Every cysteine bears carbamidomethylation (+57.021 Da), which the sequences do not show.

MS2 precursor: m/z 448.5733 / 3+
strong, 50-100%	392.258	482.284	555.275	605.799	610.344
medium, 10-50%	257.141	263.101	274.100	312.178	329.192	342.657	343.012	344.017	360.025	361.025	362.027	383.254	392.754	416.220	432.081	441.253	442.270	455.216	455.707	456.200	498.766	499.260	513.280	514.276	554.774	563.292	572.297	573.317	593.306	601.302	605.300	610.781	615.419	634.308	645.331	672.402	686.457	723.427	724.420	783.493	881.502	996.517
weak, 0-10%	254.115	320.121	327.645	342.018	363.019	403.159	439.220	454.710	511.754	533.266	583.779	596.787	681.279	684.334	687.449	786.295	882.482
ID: SLFDGTLQGIHR
Assignment confidence: 0.99
Modifications: none | Chemical formula: C59H94N18O18 | Cleavages seen: 7 of 11 | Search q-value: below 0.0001 | Observed mass: 1342.698 Da
Marked peaks: 312.178 [y(2)]; 482.284 [y(4)]; 610.344 [y(5)]; 723.427 [y(6)]; 881.502 [y(8)]; 441.253 [y(8)²⁺]; 996.517 [y(9)]; 498.766 [y(9)²⁺]; 572.297 [y(10)²⁺]; 563.292 [y(10)-H2O²⁺]

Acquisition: The protease used was trypsin. MS/MS on Orbitrap Exploris 480, fragmentation by HCD.